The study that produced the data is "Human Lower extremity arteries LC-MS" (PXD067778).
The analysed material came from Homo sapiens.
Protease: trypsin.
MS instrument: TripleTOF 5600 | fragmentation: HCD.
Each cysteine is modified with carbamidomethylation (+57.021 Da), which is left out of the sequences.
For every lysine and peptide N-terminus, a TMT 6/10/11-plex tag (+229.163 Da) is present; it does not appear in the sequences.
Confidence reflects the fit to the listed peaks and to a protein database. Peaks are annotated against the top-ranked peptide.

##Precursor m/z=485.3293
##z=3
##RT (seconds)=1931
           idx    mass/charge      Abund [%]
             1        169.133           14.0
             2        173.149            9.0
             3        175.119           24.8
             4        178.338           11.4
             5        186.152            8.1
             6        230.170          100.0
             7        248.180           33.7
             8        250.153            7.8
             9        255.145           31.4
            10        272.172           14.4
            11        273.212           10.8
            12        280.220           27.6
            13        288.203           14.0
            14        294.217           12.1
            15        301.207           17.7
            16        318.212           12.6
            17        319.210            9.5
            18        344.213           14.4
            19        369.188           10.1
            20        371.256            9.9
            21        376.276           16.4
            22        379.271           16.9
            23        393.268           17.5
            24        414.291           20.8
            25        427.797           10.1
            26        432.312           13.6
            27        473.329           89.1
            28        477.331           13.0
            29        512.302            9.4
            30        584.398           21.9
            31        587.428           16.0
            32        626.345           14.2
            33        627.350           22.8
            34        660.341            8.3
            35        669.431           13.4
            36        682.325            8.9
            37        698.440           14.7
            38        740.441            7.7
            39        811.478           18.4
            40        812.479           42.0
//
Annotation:
m/z 230.170: tag ion
m/z 294.217: b1^2+
m/z 376.276: y1
m/z 393.268: b3^2+
m/z 473.329: y2
m/z 587.428: b1
Candidates, best first:
#1 KPTPVPK - very likely
Mods: only the fixed ones
Molecular formula: C60[13C]12H123N12[15N]3O15
Theoretical neutral mass: 1452.9637 Da
Matched intensity: 32%
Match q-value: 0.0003
Residues whose order the peaks leave open: P2-T3, P4-V5